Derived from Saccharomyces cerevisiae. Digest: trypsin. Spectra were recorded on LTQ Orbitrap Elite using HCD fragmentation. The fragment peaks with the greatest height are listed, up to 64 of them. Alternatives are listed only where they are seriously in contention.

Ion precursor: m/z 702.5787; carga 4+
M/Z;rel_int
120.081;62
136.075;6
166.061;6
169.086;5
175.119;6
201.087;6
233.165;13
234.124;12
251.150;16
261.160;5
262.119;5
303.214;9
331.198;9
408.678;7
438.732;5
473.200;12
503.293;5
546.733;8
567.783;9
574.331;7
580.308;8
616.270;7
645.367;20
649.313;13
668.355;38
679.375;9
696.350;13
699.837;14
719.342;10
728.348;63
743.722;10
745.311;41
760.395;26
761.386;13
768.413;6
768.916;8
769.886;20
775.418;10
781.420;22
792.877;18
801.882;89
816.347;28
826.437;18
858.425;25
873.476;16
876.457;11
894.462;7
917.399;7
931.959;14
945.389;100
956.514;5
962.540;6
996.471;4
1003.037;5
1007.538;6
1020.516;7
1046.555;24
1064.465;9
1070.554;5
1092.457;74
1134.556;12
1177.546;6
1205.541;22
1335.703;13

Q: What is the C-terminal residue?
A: It is arginine (R).

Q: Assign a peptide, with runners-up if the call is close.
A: RTDEGGEAEFIFGTYNM(+15.99)IDAAAEKR (very high)

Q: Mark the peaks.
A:
175.12: y1 +R
303.21: y2 +K
503.29: y4 +AE
574.33: y5 +A
645.37: y6 +A
760.40: y7 +D
873.48: y8 +I
1020.52: y9 +M(+15.99)
1134.56: y10 +N
567.78: y10++
649.31: y11++ +Y
699.84: y12++ +T
728.35: y13++ +G
801.88: y14++ +F
858.43: y15++ +I
931.96: y16++ +F
996.47: y17++ +E
616.27: b6
745.31: b7 +E
816.35: b8 +A
408.68: b8++
945.39: b9 +E
473.20: b9++
1092.46: b10 +F
546.73: b10++
1205.54: b11 +I
956.51: y9-CH4SO
1070.55: y10-CH4SO
696.35: y13-CH4SO++
719.34: y13-H2O++
769.89: y14-CH4SO++
792.88: y14-H2O++
917.40: a9
1064.47: a10
1177.55: a11
201.09: int(EA)
233.17: int(FI-CO)
261.16: int(FI)
120.08: imm F
136.08: imm Y

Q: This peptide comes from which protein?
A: Actin-related protein 7 (ARP7, Q12406), residues 38 to 62.

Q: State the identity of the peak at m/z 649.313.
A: The ion y11++ accounts for m/z 649.313: the last 11 residues (YNMIDAAAEKR), charge 2+.